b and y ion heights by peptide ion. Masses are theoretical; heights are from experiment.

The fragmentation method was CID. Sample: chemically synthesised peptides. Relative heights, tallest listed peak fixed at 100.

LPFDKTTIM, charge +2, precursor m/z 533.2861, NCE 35
150.058	1	y1
211.144	1	b2
263.142	27	y2
297.170	1	y5 2+
301.171	1	b5 2+
358.213	1	b3
364.190	1	y3
402.219	26	b7 2+
428.218	1	y7 2+
458.761	100	b8 2+
465.238	2	y4
473.239	4	b4
476.744	10	y8 2+
593.333	2	y5
601.334	1	b5
702.382	1	b6
708.360	3	y6
803.430	85	b7
855.428	2	y7
916.514	58	b8
952.481	1	y8

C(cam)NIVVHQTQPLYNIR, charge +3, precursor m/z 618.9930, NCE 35
175.119	1	y1
275.081	9	b2
283.158	1	y4 2+
288.203	1	y2
339.700	1	y5 2+
362.184	1	b6 2+
388.165	48	b3
388.227	48	y6 2+
402.246	5	y3
426.213	3	b7 2+
452.256	3	y7 2+
476.737	10	b8 2+
487.233	6	b4
502.780	1	y8 2+
540.766	56	b9 2+
565.309	16	y4
566.809	4	y9 2+
586.302	6	b5
589.293	3	b10 2+
635.339	8	y10 2+
645.835	6	b11 2+
678.393	5	y5
684.873	19	y11 2+
723.361	4	b6
727.366	3	b12 2+
734.407	43	y12 2+
775.446	100	y6
784.388	1	b13 2+
790.949	39	y13 2+
840.930	1	b14 2+
847.970	3	y14 2+
851.419	2	b7
903.505	8	y7
952.467	5	b8
1004.552	4	y8
1080.526	14	b9
1132.611	1	y9
1453.726	1	b12

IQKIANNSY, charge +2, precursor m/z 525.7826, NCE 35
182.081	10	y1
242.150	42	b2
242.168	42	b4 2+
269.113	13	y2
334.708	1	b6 2+
370.245	14	b3
383.156	10	y3
391.730	1	b7 2+
435.246	27	b8 2+
469.241	12	y8 2+
483.329	21	b4
497.199	29	y4
554.366	33	b5
568.236	12	y5
668.409	11	b6
681.320	26	y6
782.452	10	b7
809.415	100	y7
869.484	12	b8
937.474	8	y8

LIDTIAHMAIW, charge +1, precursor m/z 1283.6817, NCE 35
389.218	1	y3
443.250	1	b4
520.259	1	y4
556.334	1	b5
627.371	1	b6
657.318	4	y5
728.355	3	y6
764.430	12	b7
841.439	1	y7
895.471	27	b8
942.487	2	y8
966.508	54	b9
1057.514	2	y9
1079.592	100	b10
1170.598	1	y10

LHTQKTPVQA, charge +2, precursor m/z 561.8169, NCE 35
218.114	9	y2
251.150	65	b2
317.182	1	y3
352.198	10	b3
355.203	1	b6 2+
386.222	1	y7 2+
403.730	1	b7 2+
414.235	19	y4
453.264	3	b8 2+
480.257	6	b4
505.275	27	y9 2+
515.282	14	y5
517.293	61	b9 2+
608.352	6	b5
643.377	9	y6
709.399	10	b6
771.436	19	y7
806.452	1	b7
872.484	100	y8
905.520	31	b8
1009.543	1	y9

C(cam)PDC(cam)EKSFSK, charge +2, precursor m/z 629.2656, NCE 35
234.145	18	y2
258.091	9	b2
363.195	2	y6 2+
373.118	21	b3
381.213	13	y3
395.647	2	b6 2+
439.163	1	b7 2+
443.210	20	y7 2+
468.245	24	y4
500.724	100	y8 2+
512.697	9	b8 2+
533.148	7	b4
556.213	33	b9 2+
596.340	30	y5
662.191	12	b5
725.383	12	y6
790.286	15	b6
877.318	4	b7
885.413	29	y7
1000.440	22	y8
1024.386	36	b8
1097.493	2	y9
1111.418	25	b9

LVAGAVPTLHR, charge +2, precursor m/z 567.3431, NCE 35
175.119	1	y1
213.160	5	b2
284.197	2	b3
312.178	5	y2
312.185	5	y5 2+
341.218	2	b4
361.719	1	y6 2+
397.238	1	y7 2+
412.255	19	b5
425.262	1	y3
425.748	9	y8 2+
461.267	54	y9 2+
480.287	1	b10 2+
511.324	32	b6
526.310	2	y4
608.377	1	b7
623.362	100	y5
709.424	1	b8
722.431	24	y6
793.468	6	y7
822.508	1	b9
850.489	11	y8
921.526	29	y9
959.567	3	b10
1020.595	1	y10

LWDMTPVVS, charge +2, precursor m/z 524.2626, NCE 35
205.118	36	y2
300.171	61	b2
304.187	4	y3
401.239	15	y4
415.198	14	b3
502.287	100	y5
546.238	7	b4
633.328	3	y6
647.286	13	b5
744.339	5	b6
748.355	52	y7
843.407	19	b7
934.434	8	y8
942.475	14	b8

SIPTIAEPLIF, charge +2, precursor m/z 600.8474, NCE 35
201.123	3	b2
279.170	9	y2
298.176	1	b3
392.254	3	y3
399.224	2	b4
489.307	69	y4
512.308	18	b5
583.345	100	b6
618.350	60	y5
689.387	36	y6
712.388	38	b7
802.471	4	y7
809.440	4	b8
903.519	1	y8
922.524	19	b9
1000.571	8	y9
1035.609	50	b10

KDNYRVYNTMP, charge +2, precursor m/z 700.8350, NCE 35
244.129	27	b2
247.111	1	y2
339.172	2	b5 2+
348.159	1	y3
358.172	3	b3
462.202	2	y4
470.238	7	b7 2+
521.235	12	b4
522.253	2	y8 2+
527.259	4	b8 2+
577.783	6	b9 2+
579.274	100	y9 2+
625.265	26	y5
677.337	8	b5
724.333	2	y6
776.405	1	b6
880.435	2	y7
939.468	3	b7
1043.498	1	y8
1053.511	1	b8
1154.559	1	b9
1157.541	82	y9
1272.568	1	y10
1285.599	2	b10

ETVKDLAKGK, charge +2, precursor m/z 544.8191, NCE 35
204.134	47	y2
231.098	4	b2
258.679	1	y5 2+
287.148	1	b5 2+
316.192	1	y6 2+
330.166	6	b3
332.229	17	y3
379.208	1	b7 2+
380.240	24	y7 2+
403.266	24	y4
429.774	47	y8 2+
443.256	3	b8 2+
458.261	8	b4
471.766	58	b9 2+
516.350	69	y5
573.288	26	b5
631.377	100	y6
686.372	11	b6
757.409	22	b7
759.472	54	y7
858.541	25	y8
885.504	37	b8
942.525	32	b9
959.588	3	y9

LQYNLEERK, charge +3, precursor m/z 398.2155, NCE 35
147.113	1	y1
152.111	1	y2 2+
216.632	1	y3 2+
242.150	10	b2
281.153	1	y4 2+
303.214	1	y2
337.695	1	y5 2+
405.213	1	b3
432.257	2	y3
476.248	100	y7 2+
519.256	1	b4
540.278	16	y8 2+
561.299	3	y4
632.340	1	b5
674.383	1	y5
761.383	1	b6
788.426	1	y6
890.425	1	b7
951.489	1	y7

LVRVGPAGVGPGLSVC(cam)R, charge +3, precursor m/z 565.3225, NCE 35
175.119	1	y1
185.134	1	b3 2+
213.160	1	b2
261.129	1	y4 2+
263.179	1	b5 2+
311.705	1	b6 2+
317.671	1	y5 2+
335.150	7	y2
346.181	1	y6 2+
347.224	3	b7 2+
369.261	7	b3
375.735	10	b8 2+
394.708	96	y7 2+
423.219	100	y8 2+
425.269	18	b9 2+
434.218	17	y3
453.780	57	b10 2+
468.329	3	b4
472.753	8	y9 2+
501.263	9	y10 2+
502.306	7	b11 2+
521.250	53	y4
525.351	5	b5
530.817	19	b12 2+
536.782	2	y11 2+
585.308	5	y12 2+
587.359	49	b13 2+
613.819	3	y13 2+
622.404	2	b6
630.875	27	b14 2+
634.334	13	y5
663.353	13	y14 2+
680.409	9	b15 2+
691.356	10	y6
693.441	9	b7
741.404	12	y15 2+
750.462	14	b8
760.424	6	b16 2+
788.408	53	y7
845.430	29	y8
849.531	48	b9
906.552	41	b10
944.498	1	y9
1001.520	1	y10
1003.605	1	b11
1060.626	1	b12
1072.557	1	y11
1173.710	1	b13
1260.742	1	b14

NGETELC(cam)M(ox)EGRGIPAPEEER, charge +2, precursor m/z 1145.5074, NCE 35
402.162	1	b4
433.204	16	y3
531.205	1	b5
562.247	4	y4
577.302	2	y10 2+
605.812	8	y11 2+
644.289	1	b6
659.299	23	y5
675.774	1	b12 2+
730.337	4	y6
732.316	1	b13 2+
804.319	1	b7
816.361	2	b15 2+
827.389	71	y7
929.409	1	b17 2+
940.473	8	y8
951.355	1	b8
993.930	2	b18 2+
997.495	32	y9
1059.975	16	y18 2+
1080.397	13	b9
1137.419	100	b10
1210.617	49	y11
1293.520	9	b11
1350.541	2	b12
1463.625	30	b13
1486.695	2	y13
1560.678	1	b14
1631.715	15	b15
1857.811	9	b17
1986.853	14	b18